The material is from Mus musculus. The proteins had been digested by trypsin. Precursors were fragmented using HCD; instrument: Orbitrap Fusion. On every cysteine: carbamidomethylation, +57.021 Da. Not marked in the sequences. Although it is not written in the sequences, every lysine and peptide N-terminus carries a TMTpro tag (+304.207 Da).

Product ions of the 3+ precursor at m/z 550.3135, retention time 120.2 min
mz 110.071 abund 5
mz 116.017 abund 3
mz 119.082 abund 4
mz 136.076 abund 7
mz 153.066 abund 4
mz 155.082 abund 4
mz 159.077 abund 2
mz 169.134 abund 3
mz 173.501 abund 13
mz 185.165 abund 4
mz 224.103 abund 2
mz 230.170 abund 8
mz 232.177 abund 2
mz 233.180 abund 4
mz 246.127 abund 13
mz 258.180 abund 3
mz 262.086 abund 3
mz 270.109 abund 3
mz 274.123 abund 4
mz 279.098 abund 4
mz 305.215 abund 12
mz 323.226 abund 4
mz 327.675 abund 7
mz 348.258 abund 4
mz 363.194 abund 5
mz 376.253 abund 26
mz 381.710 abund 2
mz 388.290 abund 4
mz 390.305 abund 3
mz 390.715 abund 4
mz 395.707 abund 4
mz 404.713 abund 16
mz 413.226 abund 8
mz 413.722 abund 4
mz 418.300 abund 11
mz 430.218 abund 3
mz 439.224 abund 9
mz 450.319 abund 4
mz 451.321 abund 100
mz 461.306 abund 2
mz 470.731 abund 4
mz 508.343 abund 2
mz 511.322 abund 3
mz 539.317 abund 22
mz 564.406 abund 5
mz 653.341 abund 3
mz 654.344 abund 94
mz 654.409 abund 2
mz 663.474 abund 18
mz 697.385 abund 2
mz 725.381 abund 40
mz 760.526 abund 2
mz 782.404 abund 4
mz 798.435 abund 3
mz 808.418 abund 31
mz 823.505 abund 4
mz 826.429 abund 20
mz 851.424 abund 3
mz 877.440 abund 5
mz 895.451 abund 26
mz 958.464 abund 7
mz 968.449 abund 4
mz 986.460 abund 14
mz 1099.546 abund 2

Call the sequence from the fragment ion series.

The precursor at m/z 550.3135, charge 3+, has a neutral mass of 1647.919 Da.

y series (read from the C-terminus; start 19.018, water plus a proton):
y1 451.321: +432.303 = K(+304.21)
y3 663.474: +212.153 = a gap that may be L/I + V (this step gives no order)
y4 823.505: +160.031 = C(+57.02)
Whole peptide (MH+) minus the last y ion: 825.42 = a gap (residues unknown)

For the b series, read from the N-terminus and start from a proton (1.007):
b1 376.253: +375.246 = A with the terminal +304.21
b2 539.317: +163.064 = Y
b3 654.344: +115.027 = D
b4 725.381: +71.037 = A
b5 826.429: +101.048 = T
b6 986.460: +160.031 = C(+57.02)
b7 1099.546: +113.086 = L/I
Last b ion to whole peptide (MH+, less water): 531.37 = a gap that may be K(+304.21) + V (this step gives no order)

The complement of y 451.321 lies 99.07 from b 1099.546: V

The sequence assigned to this spectrum is AYDATCLVK, and its computed mass is 1647.915 Da. The ladders do not distinguish L from I.

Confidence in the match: 99%
Peaks accounted for:
Y immonium: 136.08
CL-CO internal: 246.13
TC internal: 262.09
CL internal: 274.12
YD internal: 279.10
cleaved tag: 305.22
a1: 348.26
b1: 376.25
y1: 451.32
a2: 511.32
b2: 539.32
b3: 654.34
y3: 663.47
a4: 697.39
b4: 725.38
a5: 798.44
b5-H2O: 808.42
y4: 823.51
b5: 826.43
a6: 958.46
b6-H2O: 968.45
b6: 986.46
b7: 1099.55